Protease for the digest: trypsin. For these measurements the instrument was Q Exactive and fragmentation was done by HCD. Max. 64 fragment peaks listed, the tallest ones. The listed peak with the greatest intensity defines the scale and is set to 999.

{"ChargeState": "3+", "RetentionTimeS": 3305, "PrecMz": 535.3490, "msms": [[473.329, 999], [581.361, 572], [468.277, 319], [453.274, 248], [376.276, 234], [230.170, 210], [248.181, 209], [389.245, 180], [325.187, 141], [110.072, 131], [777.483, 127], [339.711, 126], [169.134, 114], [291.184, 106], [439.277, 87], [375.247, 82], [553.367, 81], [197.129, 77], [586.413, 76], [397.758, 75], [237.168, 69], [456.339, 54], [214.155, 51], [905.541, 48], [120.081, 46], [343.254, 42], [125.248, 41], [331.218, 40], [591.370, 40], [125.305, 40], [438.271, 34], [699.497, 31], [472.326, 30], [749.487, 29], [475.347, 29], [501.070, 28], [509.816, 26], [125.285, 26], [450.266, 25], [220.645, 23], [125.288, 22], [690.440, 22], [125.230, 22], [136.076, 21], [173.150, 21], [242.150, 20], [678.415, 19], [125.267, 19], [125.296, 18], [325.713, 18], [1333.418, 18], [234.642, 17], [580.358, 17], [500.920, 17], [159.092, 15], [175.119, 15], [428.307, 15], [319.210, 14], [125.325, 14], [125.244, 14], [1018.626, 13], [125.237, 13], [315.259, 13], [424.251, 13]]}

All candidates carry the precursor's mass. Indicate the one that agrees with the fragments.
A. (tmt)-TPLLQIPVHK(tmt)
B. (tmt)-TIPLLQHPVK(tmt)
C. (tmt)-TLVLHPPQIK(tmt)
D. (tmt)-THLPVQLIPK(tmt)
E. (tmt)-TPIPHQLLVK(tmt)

D, namely (tmt)-THLPVQLIPK(tmt). Tally of matched b and y ions: 2 for A, 3 for B, 2 for C, 18 for D and 3 for E.

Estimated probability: 99%
Interpreted peaks: 473.329: y2+, 581.361: b3+, 468.277: b2+, 453.274: b6++, 376.276: y1+, 230.170: intact tag, 389.245: b5++, 325.187: internal-PVQ, 110.072: imm(H), 777.483: b5+, 339.711: b4++, 169.134: internal-PV-CO, 291.184: b3++, 553.367: a3+, 197.129: internal-PV, 586.413: y3+, 237.168: y2++, 214.155: internal-QL-CO, 905.541: b6+, 331.218: b1+, 438.271: internal-LPVQ, 699.497: y4+, 749.487: a5+, 509.816: b7++, 450.266: b2-H2O+, 242.150: internal-QL, 678.415: b4+, 234.642: b2++, 1018.626: b7+